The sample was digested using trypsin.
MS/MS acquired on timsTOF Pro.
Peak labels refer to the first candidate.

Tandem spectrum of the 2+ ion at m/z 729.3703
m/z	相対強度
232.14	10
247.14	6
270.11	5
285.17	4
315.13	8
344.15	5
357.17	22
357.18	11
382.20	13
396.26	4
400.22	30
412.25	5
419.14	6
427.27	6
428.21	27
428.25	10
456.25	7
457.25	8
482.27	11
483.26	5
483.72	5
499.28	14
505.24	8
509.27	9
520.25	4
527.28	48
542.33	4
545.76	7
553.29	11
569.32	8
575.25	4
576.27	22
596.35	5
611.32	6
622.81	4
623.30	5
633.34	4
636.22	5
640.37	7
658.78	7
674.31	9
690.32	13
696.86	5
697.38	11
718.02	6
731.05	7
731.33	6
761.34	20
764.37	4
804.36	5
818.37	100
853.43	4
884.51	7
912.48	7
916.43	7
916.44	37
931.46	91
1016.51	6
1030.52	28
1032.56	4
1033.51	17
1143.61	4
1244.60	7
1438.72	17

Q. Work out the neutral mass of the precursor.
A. 1456.726 Da = 2 × (m/z − 1.00728).

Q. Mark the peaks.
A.
  818.37 y9
  931.46 y10
  527.28 b6
  400.22 a5
  1030.52 y11
  428.21 b5
  576.27 y6
  761.34 y8
  499.28 a6
  690.32 y7
  697.38 b8
  232.14 y2
  509.27 b6-H2O
  505.24 y5
  315.13 b4
  640.37 b7
  344.15 internal ANAS
  1143.61 y12

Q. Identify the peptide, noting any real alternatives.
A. AGADLVIGANASADGR
Reliability: 0.99
Close rivals: n/a